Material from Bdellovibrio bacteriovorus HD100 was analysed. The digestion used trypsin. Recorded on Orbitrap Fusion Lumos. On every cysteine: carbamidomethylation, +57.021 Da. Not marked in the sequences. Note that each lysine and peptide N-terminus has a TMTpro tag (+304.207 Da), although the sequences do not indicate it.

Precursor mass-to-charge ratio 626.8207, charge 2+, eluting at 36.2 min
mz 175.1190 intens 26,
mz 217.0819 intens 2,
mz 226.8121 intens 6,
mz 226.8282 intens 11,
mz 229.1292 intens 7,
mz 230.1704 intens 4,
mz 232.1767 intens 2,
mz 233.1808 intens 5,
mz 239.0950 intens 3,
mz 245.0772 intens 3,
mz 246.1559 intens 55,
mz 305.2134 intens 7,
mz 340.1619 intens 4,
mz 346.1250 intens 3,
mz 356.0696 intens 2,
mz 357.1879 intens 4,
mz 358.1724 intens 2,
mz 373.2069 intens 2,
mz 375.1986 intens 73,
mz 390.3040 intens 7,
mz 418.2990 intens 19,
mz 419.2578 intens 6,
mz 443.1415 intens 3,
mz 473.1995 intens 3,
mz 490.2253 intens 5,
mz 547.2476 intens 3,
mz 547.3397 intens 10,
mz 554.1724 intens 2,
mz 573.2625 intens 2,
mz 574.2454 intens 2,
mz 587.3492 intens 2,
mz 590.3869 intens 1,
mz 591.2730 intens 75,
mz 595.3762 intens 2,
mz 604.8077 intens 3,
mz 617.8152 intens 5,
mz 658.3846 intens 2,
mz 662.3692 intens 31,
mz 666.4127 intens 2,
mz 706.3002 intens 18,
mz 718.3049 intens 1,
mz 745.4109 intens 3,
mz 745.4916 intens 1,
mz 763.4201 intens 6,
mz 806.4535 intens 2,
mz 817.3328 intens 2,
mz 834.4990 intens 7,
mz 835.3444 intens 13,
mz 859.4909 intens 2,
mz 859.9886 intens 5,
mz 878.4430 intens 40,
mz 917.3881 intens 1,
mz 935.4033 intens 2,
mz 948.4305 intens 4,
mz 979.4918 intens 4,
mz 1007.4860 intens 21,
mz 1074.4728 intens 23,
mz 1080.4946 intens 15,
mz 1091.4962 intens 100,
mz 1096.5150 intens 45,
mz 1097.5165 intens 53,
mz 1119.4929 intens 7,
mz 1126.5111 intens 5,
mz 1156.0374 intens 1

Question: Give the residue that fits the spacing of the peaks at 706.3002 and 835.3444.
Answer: Observed difference: 129.0442. Matching residue: glutamate (E). Residue mass: 129.0426.

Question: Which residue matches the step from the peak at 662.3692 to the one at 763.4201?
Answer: With a residue mass of 101.0477, threonine (T) matches the gap of 101.0509.

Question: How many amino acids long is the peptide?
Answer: Residues: 8.

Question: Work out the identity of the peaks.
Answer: [(175.1190, "y1"), (217.0819, "int DT"), (229.1292, "y2-NH3"), (245.0772, "int ED"), (246.1559, "y2"), (305.2134, "intact tag"), (346.1250, "int EDT"), (357.1879, "y3-H2O"), (358.1724, "y3-NH3"), (375.1986, "y3"), (390.3040, "a1"), (418.2990, "b1"), (473.1995, "y4-NH3"), (490.2253, "y4"), (547.3397, "b2"), (573.2625, "y5-H2O"), (574.2454, "y5-NH3"), (591.2730, "y5"), (617.8152, "precursor-H2O^2+"), (662.3692, "b3"), (706.3002, "y6"), (745.4109, "b4-H2O"), (763.4201, "b4"), (817.3328, "y7-H2O"), (835.3444, "y7"), (878.4430, "b5"), (979.4918, "a6"), (1007.4860, "b6")]

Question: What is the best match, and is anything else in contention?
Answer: IEDTDEAR
Confidence: near certain, 99%
Also possible: none
Apparently also in the isolation window: NPAASGK/2 at m/z 626.88, with b3 587.3492, y3 595.3762, b4 658.3846, y4 666.4127, y6 834.4990